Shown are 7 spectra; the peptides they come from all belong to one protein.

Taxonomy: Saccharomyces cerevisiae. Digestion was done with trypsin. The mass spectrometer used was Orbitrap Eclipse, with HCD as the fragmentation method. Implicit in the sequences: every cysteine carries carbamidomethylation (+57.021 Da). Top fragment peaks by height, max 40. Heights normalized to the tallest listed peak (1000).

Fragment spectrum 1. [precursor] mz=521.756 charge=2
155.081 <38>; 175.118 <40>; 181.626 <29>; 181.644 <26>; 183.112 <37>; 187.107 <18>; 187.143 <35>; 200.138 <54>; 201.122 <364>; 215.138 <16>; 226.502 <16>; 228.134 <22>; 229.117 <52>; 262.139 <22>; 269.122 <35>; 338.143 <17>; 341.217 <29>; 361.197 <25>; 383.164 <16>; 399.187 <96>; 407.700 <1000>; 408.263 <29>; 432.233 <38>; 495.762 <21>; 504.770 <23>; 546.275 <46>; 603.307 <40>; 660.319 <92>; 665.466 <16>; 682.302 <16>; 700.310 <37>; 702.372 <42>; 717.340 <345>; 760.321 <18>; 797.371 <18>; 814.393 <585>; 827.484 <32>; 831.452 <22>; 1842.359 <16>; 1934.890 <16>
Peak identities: internal-PG = 155.081 | y(1) = 175.118 | a(2) = 201.122 | b(2) = 229.117 | internal-PGN = 269.122 | y(2) = 361.197 | internal-PGNN = 383.164 | y(7)-NH3^2+ = 399.187 | y(7)^2+ = 407.700 | y(3) = 432.233 | y(4) = 546.275 | y(5) = 660.319 | y(6)-NH3 = 700.310 | y(6) = 717.340 | y(7)-NH3 = 797.371 | y(7) = 814.393
Call: DLPGNNAWR 0.99

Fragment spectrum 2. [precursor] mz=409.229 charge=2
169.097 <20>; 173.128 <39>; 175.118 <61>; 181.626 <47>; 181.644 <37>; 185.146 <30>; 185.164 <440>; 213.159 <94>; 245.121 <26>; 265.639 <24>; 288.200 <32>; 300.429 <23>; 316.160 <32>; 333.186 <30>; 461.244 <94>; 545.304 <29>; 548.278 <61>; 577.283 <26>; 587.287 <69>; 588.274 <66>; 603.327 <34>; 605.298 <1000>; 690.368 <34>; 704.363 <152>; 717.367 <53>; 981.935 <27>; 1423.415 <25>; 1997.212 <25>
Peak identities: y(1) = 175.118 | a(2) = 185.164 | b(2) = 213.159 | y(2)-NH3 = 245.121 | y(6)-H2O^2+ = 265.639 | y(3)-NH3 = 316.160 | y(3) = 333.186 | y(5) = 461.244 | y(6) = 548.278 | y(7)-H2O = 587.287 | y(7)-NH3 = 588.274 | y(7) = 605.298 | y(8) = 704.363
Call: LVGSGAASR 0.99

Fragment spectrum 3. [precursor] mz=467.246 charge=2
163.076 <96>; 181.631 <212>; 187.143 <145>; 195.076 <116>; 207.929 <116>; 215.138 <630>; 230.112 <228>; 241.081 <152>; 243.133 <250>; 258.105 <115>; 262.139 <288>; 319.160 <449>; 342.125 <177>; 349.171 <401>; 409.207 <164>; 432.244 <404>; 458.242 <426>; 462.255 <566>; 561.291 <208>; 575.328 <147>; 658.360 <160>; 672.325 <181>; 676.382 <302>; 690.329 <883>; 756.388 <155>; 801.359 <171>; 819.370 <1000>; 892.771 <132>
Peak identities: a(2) = 230.112 | b(2)-NH3 = 241.081 | b(2) = 258.105 | y(2) = 262.139 | b(3)-NH3 = 342.125 | y(3) = 349.171 | precursor-H2O^2+ = 458.242 | y(4) = 462.255 | y(6) = 676.382
Call: QETILSDK 0.98

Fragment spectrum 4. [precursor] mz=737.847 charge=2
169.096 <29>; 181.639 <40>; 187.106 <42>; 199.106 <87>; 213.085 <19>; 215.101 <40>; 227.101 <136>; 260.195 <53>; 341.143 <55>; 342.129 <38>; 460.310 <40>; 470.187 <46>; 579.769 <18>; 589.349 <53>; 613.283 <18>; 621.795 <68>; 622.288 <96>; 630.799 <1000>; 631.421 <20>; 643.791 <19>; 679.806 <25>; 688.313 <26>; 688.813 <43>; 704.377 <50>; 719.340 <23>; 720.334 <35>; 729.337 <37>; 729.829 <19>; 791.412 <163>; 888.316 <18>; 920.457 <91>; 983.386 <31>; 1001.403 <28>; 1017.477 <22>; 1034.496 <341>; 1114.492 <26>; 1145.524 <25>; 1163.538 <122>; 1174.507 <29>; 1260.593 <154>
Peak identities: a(2) = 187.106 | internal-PE-CO = 199.106 | internal-DP = 213.085 | b(2) = 215.101 | internal-PE = 227.101 | y(2) = 260.195 | internal-PEN = 341.143 | internal-DPE = 342.129 | y(4) = 460.310 | internal-PENE = 470.187 | y(5) = 589.349 | y(11)-H2O^2+ = 621.795 | y(11)-NH3^2+ = 622.288 | y(11)^2+ = 630.799 | y(12)-NH3^2+ = 679.806 | y(12)^2+ = 688.313 | y(12)^2+ M+1 = 688.813 | y(6) = 704.377 | precursor-NH3^2+ = 729.337 | y(7) = 791.412 | y(8) = 920.457 | y(9)-NH3 = 1017.477 | y(9) = 1034.496 | y(10)-H2O = 1145.524 | y(10) = 1163.538 | y(11) = 1260.593
Call: VDPENESDESIIK 0.99

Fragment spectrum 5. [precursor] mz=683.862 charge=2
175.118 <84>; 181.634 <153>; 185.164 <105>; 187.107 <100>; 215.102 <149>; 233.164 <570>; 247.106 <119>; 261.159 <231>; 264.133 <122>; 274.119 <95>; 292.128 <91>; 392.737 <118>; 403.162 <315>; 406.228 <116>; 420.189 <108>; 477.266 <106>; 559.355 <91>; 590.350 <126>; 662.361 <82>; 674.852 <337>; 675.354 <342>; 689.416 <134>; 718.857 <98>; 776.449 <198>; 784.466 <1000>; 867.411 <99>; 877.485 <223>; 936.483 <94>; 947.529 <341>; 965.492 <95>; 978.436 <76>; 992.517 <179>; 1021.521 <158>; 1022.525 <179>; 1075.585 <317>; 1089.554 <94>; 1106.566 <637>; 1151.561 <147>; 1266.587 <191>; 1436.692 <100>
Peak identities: internal-SV = 187.107 | a(2) = 233.164 | b(2) = 261.159 | y(4) = 406.228 | y(5) = 477.266 | y(6) = 590.350 | precursor-H2O^2+ = 674.852 | precursor-NH3^2+ = 675.354 | y(7) = 689.416 | y(8) = 776.449 | y(10) = 992.517 | y(11) = 1106.566
Call: FLNDTSVLAASTK 0.99

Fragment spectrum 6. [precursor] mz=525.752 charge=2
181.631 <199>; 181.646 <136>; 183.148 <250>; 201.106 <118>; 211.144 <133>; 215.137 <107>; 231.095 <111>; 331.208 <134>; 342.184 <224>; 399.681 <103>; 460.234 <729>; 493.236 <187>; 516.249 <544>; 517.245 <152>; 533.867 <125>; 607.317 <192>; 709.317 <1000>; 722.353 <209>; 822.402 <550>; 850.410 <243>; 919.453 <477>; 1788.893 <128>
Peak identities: internal-PI-CO = 183.148 | a(2) = 201.106 | internal-PI = 211.144 | b(3) = 342.184 | y(8)^2+ = 460.234 | y(6) = 709.317 | y(7) = 822.402 | y(8) = 919.453
Call: MPISEVCSK 0.99

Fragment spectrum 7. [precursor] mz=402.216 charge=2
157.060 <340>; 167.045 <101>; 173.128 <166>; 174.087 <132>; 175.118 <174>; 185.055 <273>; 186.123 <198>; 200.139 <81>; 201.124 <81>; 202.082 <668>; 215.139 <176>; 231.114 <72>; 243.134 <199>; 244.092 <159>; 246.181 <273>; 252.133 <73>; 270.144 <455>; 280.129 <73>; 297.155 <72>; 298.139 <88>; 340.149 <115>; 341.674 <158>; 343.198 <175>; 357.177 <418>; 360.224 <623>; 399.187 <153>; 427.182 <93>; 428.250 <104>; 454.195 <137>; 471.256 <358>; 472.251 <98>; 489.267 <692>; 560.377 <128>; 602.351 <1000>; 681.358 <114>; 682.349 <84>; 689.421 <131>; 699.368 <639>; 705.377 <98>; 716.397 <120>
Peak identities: a(2) = 174.087 | b(2)-NH3 = 185.055 | b(2) = 202.082 | internal-LE-CO = 215.139 | internal-LE = 243.134 | internal-EN = 244.092 | y(2) = 246.181 | b(3)-H2O = 297.155 | b(3)-NH3 = 298.139 | y(3)-NH3 = 343.198 | internal-NLE = 357.177 | y(3) = 360.224 | b(4)-NH3 = 427.182 | y(4)-H2O = 471.256 | y(4) = 489.267 | y(5) = 602.351 | y(6)-NH3 = 699.368 | y(6) = 716.397
Call: SNLENVK 0.99

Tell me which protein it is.
SEH-associated protein 4 (SEA4, P38164).

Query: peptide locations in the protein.
VDPENESDESIIK (33-45), FLNDTSVLAASTK (208-220), LVGSGAASR (292-300), MPISEVCSK (396-404), SNLENVK (435-441), QETILSDK (591-598), DLPGNNAWR (705-713).

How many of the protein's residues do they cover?
Coverage = 68/1038 residues = 7%.